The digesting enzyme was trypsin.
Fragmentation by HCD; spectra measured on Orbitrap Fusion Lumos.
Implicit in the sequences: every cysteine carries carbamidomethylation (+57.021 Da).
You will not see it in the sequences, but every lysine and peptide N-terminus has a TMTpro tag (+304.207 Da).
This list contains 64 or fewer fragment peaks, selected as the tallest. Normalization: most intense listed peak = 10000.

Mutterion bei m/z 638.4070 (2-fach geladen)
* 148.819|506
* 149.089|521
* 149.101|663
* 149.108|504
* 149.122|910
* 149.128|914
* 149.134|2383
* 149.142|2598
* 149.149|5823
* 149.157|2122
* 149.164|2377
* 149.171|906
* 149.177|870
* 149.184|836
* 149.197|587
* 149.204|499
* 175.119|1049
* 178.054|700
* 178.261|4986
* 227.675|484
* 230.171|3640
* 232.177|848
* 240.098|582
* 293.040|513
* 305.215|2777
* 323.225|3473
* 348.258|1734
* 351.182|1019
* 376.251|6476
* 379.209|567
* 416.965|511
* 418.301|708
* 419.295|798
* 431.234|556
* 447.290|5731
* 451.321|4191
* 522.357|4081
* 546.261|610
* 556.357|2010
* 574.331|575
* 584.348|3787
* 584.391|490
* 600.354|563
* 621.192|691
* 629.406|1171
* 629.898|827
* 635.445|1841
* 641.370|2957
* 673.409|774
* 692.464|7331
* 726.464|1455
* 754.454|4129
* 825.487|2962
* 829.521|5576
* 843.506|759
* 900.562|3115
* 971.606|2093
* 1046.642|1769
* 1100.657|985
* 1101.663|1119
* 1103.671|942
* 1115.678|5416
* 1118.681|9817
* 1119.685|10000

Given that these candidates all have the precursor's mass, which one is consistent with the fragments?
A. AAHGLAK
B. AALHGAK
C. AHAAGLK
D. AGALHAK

A.

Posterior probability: 99%
Assignments: 305.22 whole tag; 348.26 a1; 376.25 b1; 379.21 internal AHGL; 419.30 a2; 447.29 b2; 451.32 y1; 522.36 y2; 556.36 a3; 584.35 b3; 629.41 p-H2O++; 629.90 p-NH3++; 635.45 y3; 641.37 b4; 692.46 y4; 726.46 a5; 754.45 b5; 825.49 b6; 829.52 y5; 900.56 y6